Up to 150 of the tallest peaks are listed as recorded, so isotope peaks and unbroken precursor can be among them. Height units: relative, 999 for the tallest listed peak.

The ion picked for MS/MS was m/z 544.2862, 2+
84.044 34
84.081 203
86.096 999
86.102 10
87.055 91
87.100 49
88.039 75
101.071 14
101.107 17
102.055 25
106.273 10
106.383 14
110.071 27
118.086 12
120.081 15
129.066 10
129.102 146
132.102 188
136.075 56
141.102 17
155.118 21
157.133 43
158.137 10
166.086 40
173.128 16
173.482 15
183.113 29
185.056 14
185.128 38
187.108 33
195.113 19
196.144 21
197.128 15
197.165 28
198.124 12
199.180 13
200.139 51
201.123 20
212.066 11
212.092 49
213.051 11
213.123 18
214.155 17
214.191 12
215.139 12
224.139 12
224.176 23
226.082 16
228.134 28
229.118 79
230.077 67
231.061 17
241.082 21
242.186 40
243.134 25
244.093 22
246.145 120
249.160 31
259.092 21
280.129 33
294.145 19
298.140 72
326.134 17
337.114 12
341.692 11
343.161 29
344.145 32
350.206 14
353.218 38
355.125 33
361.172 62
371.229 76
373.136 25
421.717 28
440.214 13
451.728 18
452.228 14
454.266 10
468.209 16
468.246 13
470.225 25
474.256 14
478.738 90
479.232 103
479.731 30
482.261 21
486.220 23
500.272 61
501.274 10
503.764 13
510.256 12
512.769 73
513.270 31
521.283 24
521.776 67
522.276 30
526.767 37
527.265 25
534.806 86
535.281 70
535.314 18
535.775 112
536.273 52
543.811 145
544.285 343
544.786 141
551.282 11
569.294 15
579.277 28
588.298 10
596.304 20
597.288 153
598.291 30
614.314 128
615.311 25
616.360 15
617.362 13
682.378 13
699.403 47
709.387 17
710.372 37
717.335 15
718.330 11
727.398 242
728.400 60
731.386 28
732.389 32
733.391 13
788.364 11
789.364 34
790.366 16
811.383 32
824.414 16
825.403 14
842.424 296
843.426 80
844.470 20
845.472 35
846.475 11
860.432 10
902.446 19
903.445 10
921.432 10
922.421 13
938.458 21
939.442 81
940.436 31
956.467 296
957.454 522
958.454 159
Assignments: imm. E-H2O (84.044), imm. K-NH3 (84.081), imm. L/I (86.096), imm. N (87.055), imm. L/I iso1 (87.100), imm. D (88.039), a1 (101.107), imm. E (102.055), y1 (132.102), a2 (214.191), internal LE-CO (215.139), b2-H2O (224.176), internal EN-H2O (226.082), y2-H2O (228.134), y2-NH3 (229.118), internal DN (230.077), internal EE-H2O (241.082), b2 (242.186), internal LE (243.134), internal EN (244.093), y2 (246.145), internal EE (259.092), y3-H2O (343.161), y3-NH3 (344.145), b3-H2O (353.218), internal EEN-H2O (355.125), y3 (361.172), b3 (371.229), internal EEN (373.136), b7^2 (421.717), b8-NH3^2 (470.225), y4 (474.256), b8^2 (478.738), b4-H2O (482.261), internal LEEN (486.220), b4 (500.272), b4 iso1 (501.274), parent-H2O^2 (535.281), parent-NH3^2 (535.775), parent-NH3^2 iso1 (536.273), parent^2 (544.285), parent^2 iso1 (544.786), y5 (588.298), b5-H2O (596.304), b5-NH3 (597.288), b5-NH3 iso1 (598.291), b5 (614.314), a6 (699.403), b6-H2O (709.387), b6-NH3 (710.372), y6 (717.335), b6 (727.398), b6 iso1 (728.400), b7-H2O (824.414), b7-NH3 (825.403), b7 (842.424), b7 iso1 (843.426), b8-H2O (938.458), b8-NH3 (939.442), b8 (956.467)
Call: KLEENIDNI
ID confidence: 0.99
Mods: none
Molecular formula: C46H78N12O18
Backbone bonds with an ion: 7 of 8
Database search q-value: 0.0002
Precursor neutral mass: 1086.558 Da
Order not shown by the fragments: K1-L2

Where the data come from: Sample organism: Homo sapiens. Experimental condition: run type: fraction series; strain: SK-N-MC expressing HLA-A*02:01; material: cells; health: Ewing sarcoma; treatment: interferon gamma; dose: 100 IU/mL; time: 24 h; extract: HLA class I peptides (bb7.2 immunoprecipitation); fraction: 6. The experiment did not involve protease digestion of the sample. The instrument was Orbitrap Fusion, and the fragmentation method was HCD.